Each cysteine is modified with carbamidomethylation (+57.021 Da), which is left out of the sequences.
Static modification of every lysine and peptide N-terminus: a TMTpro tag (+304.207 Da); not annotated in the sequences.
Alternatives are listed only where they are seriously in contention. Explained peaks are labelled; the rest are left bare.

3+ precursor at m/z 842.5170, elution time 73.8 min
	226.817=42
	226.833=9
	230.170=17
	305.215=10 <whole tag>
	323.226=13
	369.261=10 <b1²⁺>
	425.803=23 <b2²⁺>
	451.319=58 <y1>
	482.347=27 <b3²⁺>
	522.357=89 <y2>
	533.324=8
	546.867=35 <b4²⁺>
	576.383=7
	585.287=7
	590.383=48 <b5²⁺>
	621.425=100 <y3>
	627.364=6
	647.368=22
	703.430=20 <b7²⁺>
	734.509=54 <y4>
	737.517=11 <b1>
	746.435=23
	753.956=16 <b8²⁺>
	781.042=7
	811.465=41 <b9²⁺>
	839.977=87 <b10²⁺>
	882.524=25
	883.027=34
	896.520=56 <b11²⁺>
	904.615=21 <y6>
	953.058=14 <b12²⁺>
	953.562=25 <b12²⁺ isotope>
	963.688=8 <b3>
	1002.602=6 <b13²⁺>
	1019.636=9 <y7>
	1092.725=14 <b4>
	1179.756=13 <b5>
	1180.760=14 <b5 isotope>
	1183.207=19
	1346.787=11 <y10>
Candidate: KLIESPETDGLIVAK
How sure: 99%
Formula: C96[13C]21H200N20[15N]6O33
Calculated mass: 2524.5298 Da
Mass error: -0.2 ppm
Matched intensity: 77%
From protein: Hydroxymethylbilane synthase (hemC, Q6MHU0)
Location: 164-178
Taxon: Bdellovibrio bacteriovorus
Measured neutral mass: 2524.529 Da
Residues whose order the peaks leave open: P6-E7

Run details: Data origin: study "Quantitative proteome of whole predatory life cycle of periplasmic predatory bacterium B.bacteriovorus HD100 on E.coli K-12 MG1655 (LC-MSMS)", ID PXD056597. The material is from Bdellovibrio bacteriovorus HD100. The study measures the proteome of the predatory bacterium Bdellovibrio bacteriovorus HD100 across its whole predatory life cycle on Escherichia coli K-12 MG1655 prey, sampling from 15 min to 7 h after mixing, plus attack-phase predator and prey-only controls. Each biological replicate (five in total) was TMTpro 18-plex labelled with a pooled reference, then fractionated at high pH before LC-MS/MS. Recorded for this sample: strain: HD100 and K-12 MG1655; material: cell pellet; genotype: wild type; medium: Ca/HEPES buffer. Enzymatic digestion was performed using trypsin. Instrument used: Orbitrap Fusion Lumos.